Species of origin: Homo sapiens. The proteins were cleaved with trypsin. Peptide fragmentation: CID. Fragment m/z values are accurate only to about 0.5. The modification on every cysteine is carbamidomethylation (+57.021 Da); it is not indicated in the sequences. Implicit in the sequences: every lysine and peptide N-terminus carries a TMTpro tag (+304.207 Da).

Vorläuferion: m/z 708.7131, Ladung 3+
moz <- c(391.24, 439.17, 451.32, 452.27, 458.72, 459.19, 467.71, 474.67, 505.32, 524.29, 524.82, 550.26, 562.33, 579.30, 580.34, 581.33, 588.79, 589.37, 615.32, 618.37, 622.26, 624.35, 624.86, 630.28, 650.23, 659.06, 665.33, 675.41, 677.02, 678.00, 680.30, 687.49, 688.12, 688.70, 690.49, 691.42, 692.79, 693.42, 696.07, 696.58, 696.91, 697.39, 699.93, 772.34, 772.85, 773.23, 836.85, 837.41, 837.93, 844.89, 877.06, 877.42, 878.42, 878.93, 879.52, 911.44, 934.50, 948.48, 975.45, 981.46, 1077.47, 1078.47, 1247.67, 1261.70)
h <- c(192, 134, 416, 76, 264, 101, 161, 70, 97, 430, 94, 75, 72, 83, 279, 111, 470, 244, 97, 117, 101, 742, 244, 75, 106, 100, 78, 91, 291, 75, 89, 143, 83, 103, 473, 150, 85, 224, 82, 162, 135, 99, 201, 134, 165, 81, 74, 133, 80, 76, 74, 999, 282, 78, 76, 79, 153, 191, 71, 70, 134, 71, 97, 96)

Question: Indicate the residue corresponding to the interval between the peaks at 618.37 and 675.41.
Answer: The separation is 57.04, consistent with glycine (G) at residue mass 57.02.

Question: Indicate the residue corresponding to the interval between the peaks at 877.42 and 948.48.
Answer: Delta = 71.06; match: alanine (A) (residue mass 71.04).

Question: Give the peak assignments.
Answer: [(693.42, "y6"), (877.42, "y8"), (439.17, "y8²⁺"), (948.48, "y9"), (474.67, "y9²⁺"), (1077.47, "y10"), (1261.70, "y12"), (618.37, "b3"), (675.41, "b4"), (934.50, "b7"), (524.29, "b8²⁺"), (588.79, "b9²⁺"), (1247.67, "b10"), (624.35, "b10²⁺"), (975.45, "b17²⁺"), (615.32, "b10-H2O²⁺"), (505.32, "b2 or y4"), (878.42, "y8 13C"), (1078.47, "y10 13C")]

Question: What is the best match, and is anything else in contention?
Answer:
* SLLGSTAIEAPSSTCVAR 0.99

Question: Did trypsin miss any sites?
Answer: It has none.

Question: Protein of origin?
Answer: Holliday junction recognition protein (HJURP, Q8NCD3), residues 649 to 666.

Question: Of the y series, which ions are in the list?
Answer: y6, y8, y9, y10 and y12.